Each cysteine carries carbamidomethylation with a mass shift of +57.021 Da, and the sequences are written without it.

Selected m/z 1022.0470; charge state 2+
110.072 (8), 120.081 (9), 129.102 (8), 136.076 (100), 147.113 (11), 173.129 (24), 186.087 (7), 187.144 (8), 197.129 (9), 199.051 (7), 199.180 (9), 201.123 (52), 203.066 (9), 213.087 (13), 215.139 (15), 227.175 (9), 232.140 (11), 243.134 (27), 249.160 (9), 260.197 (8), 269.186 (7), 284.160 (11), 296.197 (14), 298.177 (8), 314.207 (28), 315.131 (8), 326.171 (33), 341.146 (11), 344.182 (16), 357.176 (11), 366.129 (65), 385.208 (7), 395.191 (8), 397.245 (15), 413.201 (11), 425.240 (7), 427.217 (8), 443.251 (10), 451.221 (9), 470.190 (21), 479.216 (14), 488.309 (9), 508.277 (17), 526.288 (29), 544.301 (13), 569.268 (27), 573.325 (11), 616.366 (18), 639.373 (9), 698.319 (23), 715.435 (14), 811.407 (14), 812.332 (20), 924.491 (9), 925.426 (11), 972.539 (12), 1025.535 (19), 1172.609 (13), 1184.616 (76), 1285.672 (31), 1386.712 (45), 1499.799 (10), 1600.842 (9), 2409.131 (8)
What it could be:
  SLLETITTPDQEVQDLLK (almost certain, 99%)
PTMs: none
Formula: C89H151N21O33
Error: +0.6 ppm
Share of listed intensity explained: 47%
Bonds covered: 13 of 17
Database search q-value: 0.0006
Protein: Protein MAK10 homolog (LOC118272777, A0A9R0DX20)
Location: 666-683
Protein's organism: Spodoptera frugiperda
Measured neutral mass: 2042.079 Da
Residues the ladder does not order: S1-L2, P9-D10, Q11-E12, D15-L16
Peak annotations:
110.072 8 n/a
120.081 9 n/a
129.102 8 y1-H2O
136.076 100 n/a
147.113 11 y1
173.129 24 a2
186.087 7 n/a
187.144 8 n/a
197.129 9 n/a
199.051 7 n/a
199.180 9 n/a
201.123 52 b2
203.066 9 n/a
213.087 13 n/a
215.139 15 n/a
227.175 9 n/a
232.140 11 n/a
243.134 27 n/a
249.160 9 n/a
260.197 8 y2
269.186 7 n/a
284.160 11 n/a
296.197 14 b3-H2O
298.177 8 n/a
314.207 28 b3
315.131 8 n/a
326.171 33 int(LET-H2O)
341.146 11 int(PDQ)
344.182 16 int(LET)
357.176 11 int(QEV)
366.129 65 n/a
385.208 7 n/a
395.191 8 n/a
397.245 15 n/a
413.201 11 n/a
425.240 7 b4-H2O
427.217 8 n/a
443.251 10 b4
451.221 9 n/a
470.190 21 int(PDQE)
479.216 14 n/a
488.309 9 y4
508.277 17 n/a
526.288 29 b5-H2O
544.301 13 b5
569.268 27 n/a
573.325 11 n/a
616.366 18 y5
639.373 9 b6-H2O
698.319 23 n/a
715.435 14 y6
811.407 14 n/a
812.332 20 n/a
924.491 9 n/a
925.426 11 n/a
972.539 12 y8
1025.535 19 n/a
1172.609 13 n/a
1184.616 76 y10
1285.672 31 y11
1386.712 45 y12
1499.799 10 y13
1600.842 9 y14
2409.131 8 n/a

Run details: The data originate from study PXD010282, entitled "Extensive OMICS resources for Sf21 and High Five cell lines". Species in the dataset: Spodoptera frugiperda and Trichoplusia ni. Proteogenomic resource study building genome assemblies and gene predictions for the insect cell lines Sf21 (Spodoptera frugiperda) and High Five (Trichoplusia ni). Deep proteomes of each cell line were acquired to validate predicted genes; there is no experimental treatment. Sample details: strain: Sf21; material: cells; extract: tryptic peptides, high pH reversed-phase prefractionated; method: MaxQuant Andromeda peak list, HCD FTMS. Proteolytic enzyme: trypsin. Processing: isotope clusters collapsed and converted to charge 1; other peaks left as measured.